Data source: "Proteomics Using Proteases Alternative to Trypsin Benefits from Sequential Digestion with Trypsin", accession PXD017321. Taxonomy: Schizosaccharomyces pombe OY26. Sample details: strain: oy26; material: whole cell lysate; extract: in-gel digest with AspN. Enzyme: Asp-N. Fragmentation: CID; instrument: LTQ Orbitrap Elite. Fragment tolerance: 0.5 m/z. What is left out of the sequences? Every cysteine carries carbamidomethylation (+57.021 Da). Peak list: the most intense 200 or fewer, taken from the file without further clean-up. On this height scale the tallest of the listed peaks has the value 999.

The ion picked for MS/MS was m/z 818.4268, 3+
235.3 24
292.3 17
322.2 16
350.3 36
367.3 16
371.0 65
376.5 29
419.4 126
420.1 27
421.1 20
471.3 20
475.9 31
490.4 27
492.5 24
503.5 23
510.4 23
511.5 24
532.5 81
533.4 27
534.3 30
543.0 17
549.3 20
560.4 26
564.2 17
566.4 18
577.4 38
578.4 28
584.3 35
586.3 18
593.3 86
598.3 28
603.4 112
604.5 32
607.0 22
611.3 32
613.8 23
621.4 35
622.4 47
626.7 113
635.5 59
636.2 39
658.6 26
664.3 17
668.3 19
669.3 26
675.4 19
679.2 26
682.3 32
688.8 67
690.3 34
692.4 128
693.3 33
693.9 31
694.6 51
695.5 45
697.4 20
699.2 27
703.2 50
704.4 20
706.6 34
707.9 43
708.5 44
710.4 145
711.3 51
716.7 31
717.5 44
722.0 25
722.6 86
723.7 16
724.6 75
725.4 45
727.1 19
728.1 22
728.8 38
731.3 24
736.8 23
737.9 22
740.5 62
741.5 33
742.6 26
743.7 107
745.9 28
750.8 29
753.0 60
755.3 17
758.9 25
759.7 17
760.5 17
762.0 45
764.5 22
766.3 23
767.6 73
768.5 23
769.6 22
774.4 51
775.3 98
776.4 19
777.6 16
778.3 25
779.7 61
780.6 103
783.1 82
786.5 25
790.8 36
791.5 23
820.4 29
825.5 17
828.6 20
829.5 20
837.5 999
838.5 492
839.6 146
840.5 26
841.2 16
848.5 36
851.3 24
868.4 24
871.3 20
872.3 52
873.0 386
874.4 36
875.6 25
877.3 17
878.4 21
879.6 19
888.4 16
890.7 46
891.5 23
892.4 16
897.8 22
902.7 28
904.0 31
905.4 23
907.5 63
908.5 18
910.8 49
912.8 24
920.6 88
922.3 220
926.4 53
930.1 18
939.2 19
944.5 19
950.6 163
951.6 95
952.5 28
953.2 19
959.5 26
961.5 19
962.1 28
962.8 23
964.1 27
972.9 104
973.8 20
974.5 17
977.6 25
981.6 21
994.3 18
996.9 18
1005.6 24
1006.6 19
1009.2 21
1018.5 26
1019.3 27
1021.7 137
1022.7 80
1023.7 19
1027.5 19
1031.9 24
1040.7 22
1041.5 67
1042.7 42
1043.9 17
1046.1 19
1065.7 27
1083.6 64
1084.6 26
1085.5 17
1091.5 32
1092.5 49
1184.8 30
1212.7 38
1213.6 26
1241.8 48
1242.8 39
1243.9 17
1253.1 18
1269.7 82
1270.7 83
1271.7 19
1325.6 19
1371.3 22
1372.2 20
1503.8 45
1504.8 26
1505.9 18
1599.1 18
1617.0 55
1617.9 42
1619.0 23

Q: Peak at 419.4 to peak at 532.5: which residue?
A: A gap of 113.1 fits leucine or isoleucine (L/I), residue mass 113.1.

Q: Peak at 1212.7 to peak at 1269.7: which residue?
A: The spacing of 57.0 matches glycine (G), whose residue mass is 57.0.

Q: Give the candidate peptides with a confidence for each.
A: DGVTHTVPIYEGYALPHAIMRL [0.99]

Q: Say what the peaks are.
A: 419.4 y_3, 532.5 y_4, 603.4 y_5, 740.5 y_6, 837.5 y_7, 950.6 y_8, 1021.7 y_9, 1184.8 y_10, 1241.8 y_11, 922.3 y_16(2+), 972.9 y_17(2+), 510.4 b_5, 611.3 b_6, 710.4 b_7, 920.6 b_9, 1212.7 b_11, 1269.7 b_12, 1503.8 b_14, 593.3 b_6-18, 692.4 b_7-18, 743.7 b_14-18(2+), 533.4 y_4 isotope, 604.5 y_5 isotope, 693.3 b_7-18 isotope, 711.3 b_7 isotope, 741.5 y_6 isotope, 838.5 y_7 isotope, 951.6 y_8 isotope, 1022.7 y_9 isotope, 1213.6 b_11 isotope, 1242.8 y_11 isotope, 1270.7 b_12 isotope, 1504.8 b_14 isotope